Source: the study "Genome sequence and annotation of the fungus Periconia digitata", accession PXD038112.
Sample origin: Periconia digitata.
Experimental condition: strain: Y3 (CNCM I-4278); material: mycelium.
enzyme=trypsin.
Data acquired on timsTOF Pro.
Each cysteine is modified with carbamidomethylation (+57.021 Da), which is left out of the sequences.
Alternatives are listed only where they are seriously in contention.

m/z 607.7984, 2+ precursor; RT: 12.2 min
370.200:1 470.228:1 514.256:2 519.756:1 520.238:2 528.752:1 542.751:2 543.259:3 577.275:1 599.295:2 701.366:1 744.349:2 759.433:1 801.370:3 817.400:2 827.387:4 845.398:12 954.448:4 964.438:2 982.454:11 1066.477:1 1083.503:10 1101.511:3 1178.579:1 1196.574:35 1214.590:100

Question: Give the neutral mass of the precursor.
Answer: The calculation (m/z − 1.00728) × 2 returns 1213.582 Da.

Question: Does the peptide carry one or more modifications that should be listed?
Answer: None.

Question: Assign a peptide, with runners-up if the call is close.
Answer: RLEDETTHTL
ID confidence: firm, 99%

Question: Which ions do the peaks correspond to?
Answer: 1214.590: parent, 845.398: b7, 982.454: b8, 1083.503: b9, 827.387: b7-H2O, 964.438: b8-H2O, 514.256: b4, 744.349: b6, 817.400: a7, 1066.477: b9-NH3

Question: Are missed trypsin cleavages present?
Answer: Number missed: 1, directly after R1.

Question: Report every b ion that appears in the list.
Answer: b4, b6, b7, b8 and b9.